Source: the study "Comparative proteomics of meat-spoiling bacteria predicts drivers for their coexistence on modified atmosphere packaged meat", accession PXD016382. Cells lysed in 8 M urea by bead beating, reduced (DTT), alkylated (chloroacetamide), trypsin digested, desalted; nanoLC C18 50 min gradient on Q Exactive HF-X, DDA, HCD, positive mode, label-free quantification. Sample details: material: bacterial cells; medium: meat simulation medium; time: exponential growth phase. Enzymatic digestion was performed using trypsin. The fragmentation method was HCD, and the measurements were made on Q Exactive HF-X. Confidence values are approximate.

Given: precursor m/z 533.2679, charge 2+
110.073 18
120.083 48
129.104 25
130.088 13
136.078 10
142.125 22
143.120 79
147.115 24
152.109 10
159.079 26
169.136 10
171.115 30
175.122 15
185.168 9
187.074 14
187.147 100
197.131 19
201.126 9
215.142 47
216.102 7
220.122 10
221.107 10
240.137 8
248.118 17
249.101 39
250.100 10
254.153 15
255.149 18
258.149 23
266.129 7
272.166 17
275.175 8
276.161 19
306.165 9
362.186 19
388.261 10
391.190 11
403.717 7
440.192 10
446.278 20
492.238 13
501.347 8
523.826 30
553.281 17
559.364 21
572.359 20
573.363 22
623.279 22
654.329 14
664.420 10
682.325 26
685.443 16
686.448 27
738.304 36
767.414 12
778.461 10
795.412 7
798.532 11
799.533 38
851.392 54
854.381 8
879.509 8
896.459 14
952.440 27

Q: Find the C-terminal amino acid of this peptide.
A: K (lysine).

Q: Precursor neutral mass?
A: The neutral mass is 1064.521 Da, from (m/z − 1.00728) × 2.

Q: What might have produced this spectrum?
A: LTLDMTDEK [near certain]

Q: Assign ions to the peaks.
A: 129.104 y1-18 | 130.088 y1-17 | 147.115 y1 | 187.147 a2 | 197.131 b2-18 | 215.142 b2 | 258.149 y2-18 | 276.161 y2 | 391.190 y3 | 492.238 y4 | 623.279 y5 | 738.304 y6 | 851.392 y7 | 952.440 y8